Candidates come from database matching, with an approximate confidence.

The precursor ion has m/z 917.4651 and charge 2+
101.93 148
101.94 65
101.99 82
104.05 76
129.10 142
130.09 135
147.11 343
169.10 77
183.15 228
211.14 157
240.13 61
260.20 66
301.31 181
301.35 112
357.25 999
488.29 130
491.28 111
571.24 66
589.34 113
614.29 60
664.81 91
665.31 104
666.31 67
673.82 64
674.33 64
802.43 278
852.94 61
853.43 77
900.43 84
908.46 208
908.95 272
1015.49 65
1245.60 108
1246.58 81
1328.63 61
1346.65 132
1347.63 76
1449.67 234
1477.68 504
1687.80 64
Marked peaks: 104.05 is M immonium; 129.10 is y1-H2O; 130.09 is y1-NH3; 147.11 is y1; 183.15 is internal PI-CO; 211.14 is internal PI; 260.20 is y2; 357.25 is y3; 488.29 is y4; 589.34 is y5; 614.29 is b12-H2O 2+; 664.81 is b13-H2O 2+; 665.31 is b13-NH3 2+; 673.82 is b13 2+; 674.33 is y13-NH3 2+; 852.94 is y16 2+; 908.46 is p-H2O 2+; 908.95 is p-NH3 2+; 1015.49 is b10; 1245.60 is b12; 1328.63 is b13-H2O; 1346.65 is b13; 1347.63 is y13-NH3; 1449.67 is a14; 1477.68 is b14; 1687.80 is b16
Suggested sequence: EALRAGLNCSTETMPIK (probable, 90%)
Elemental formula: C76H132N22O26S2
Matched intensity: 75%
Bonds covered: 7 of 16
From protein: Eukaryotic translation initiation factor 2 subunit 1 (Eif2s1, Q6ZWX6)
Position in protein: 210-226
Taxon: Mus musculus
Observed mass: 1832.916 Da
Order taken from the database: A2-S10, T11-E12

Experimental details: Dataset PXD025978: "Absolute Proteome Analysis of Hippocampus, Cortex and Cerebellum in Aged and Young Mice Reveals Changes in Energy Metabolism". The material is from Mus musculus. The sample: strain: C57BL/10J; extract: SDS lysate, MED FASP LysC and trypsin digest. Proteins were cut into peptides with trypsin. Acquisition details: instrument Q Exactive HF, fragmentation HCD.